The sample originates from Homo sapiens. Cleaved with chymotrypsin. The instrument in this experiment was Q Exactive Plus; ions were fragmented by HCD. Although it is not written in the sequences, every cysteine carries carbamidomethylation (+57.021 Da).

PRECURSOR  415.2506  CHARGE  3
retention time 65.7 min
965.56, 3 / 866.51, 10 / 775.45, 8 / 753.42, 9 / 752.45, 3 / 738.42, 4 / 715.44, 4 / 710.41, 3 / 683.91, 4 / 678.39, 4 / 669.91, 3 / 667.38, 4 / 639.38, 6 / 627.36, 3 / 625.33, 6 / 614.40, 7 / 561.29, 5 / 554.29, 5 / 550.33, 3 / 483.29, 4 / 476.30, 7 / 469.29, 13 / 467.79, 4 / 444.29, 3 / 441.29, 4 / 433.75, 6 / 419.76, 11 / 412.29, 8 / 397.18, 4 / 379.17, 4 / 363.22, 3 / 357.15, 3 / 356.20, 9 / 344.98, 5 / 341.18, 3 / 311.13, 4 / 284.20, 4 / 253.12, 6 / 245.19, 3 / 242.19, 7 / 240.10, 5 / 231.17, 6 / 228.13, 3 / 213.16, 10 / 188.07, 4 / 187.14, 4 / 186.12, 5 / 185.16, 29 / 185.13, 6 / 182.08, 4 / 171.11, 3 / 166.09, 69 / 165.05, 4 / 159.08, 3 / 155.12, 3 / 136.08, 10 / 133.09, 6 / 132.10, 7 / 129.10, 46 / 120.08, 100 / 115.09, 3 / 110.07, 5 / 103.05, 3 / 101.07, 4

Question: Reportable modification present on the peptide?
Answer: No.

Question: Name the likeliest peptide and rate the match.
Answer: VLKAPDKNVIF 0.99

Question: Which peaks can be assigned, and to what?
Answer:
- y1, 166.09
- b2, 213.16
- b4, 412.29
- b7, 752.45
- b8, 866.51
- b8 2+, 433.75
- b9, 965.56
- b9 2+, 483.29
- a2, 185.16
- internal LK, 242.19
- internal PDK, 341.18
- internal PDKNV, 554.29
- internal PDKNVI, 667.38
- imm. F, 120.08

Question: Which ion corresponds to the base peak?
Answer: The ion imm. F gives the peak at m/z 120.08; it corresponds to the immonium ion of phenylalanine.

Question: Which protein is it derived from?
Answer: Alpha-1-antichymotrypsin (SERPINA3, P01011), residues 65 to 75.